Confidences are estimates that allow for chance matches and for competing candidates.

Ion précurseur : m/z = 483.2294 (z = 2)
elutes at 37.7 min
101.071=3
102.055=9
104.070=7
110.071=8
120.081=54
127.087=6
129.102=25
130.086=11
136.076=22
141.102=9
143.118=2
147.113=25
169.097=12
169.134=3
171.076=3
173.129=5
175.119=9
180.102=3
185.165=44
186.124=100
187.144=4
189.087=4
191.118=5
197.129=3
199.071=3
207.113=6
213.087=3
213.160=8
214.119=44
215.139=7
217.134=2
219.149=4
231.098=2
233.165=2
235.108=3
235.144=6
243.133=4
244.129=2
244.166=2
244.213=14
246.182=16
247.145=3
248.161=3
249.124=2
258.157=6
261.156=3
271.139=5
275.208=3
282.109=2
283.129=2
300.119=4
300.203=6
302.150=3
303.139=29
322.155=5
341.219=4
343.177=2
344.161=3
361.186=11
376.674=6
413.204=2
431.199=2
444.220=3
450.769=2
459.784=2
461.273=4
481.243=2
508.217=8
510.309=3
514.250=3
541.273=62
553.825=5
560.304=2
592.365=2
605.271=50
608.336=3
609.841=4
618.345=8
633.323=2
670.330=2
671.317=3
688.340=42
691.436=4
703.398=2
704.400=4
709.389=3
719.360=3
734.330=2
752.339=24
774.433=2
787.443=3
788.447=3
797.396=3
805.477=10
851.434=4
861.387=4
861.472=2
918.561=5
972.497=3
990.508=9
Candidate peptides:
* NVFPGEM[Oxidation]R (0.99)
Formula: C41H64N12O13S
Error: +0.6 ppm
Share of listed intensity explained: 52%
Protein's organism: Entamoeba histolytica
Measured neutral mass: 964.444 Da
Ion assignments: y1+ 175.12 | y2+ 322.16 | y4+ 508.22 | y5+ 605.27 | y5++ 303.14 | y6+ 752.34 | y6++ 376.67 | b2+ 214.12 | b3+ 361.19 | y2-CH4SO+ 258.16 | y4-CH4SO+ 444.22 | y5-CH4SO+ 541.27 | y5-CH4SO++ 271.14 | y6-CH4SO+ 688.34 | y6-H2O+ 734.33 | b3-H2O+ 343.18 | b3-NH3+ 344.16 | a2+ 186.12 | int. FPG 302.15 | E immonium 102.06 | F immonium 120.08

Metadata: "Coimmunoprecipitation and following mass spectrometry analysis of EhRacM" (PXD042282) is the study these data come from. Origin (species): Entamoeba histolytica HM-1:IMSS. Recorded for this sample: strain: HM-1:IMSS; material: trophozoites; genotype: HA-EhRacM overexpression; treatment: DSP crosslinking; medium: BIS medium; extract: anti-HA co-immunoprecipitation eluate. Digestion of the proteins employed trypsin. Data acquired on Orbitrap Fusion Lumos.